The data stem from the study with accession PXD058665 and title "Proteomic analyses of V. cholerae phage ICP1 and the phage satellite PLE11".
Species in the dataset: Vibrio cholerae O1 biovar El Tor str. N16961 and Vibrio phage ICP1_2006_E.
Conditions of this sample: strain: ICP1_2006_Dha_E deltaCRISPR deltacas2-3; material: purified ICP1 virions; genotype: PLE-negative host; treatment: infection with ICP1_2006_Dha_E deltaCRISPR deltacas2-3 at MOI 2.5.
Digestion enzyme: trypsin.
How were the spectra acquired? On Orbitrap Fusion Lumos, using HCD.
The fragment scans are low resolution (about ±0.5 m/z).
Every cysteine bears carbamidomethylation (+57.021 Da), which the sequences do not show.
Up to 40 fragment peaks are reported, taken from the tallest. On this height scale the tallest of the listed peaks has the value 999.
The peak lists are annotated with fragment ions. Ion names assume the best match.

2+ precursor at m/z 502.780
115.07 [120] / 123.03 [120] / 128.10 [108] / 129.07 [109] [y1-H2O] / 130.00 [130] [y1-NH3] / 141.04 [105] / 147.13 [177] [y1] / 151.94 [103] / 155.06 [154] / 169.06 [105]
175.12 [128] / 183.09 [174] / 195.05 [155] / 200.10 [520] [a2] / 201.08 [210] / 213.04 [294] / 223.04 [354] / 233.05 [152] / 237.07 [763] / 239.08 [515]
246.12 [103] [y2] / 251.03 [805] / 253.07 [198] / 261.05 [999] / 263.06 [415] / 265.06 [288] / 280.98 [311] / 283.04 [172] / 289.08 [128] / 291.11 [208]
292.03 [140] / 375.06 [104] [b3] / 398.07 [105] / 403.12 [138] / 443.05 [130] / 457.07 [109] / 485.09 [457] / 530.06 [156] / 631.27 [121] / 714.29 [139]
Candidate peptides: {"NIM[Oxidation]LEAAVK": "65%"}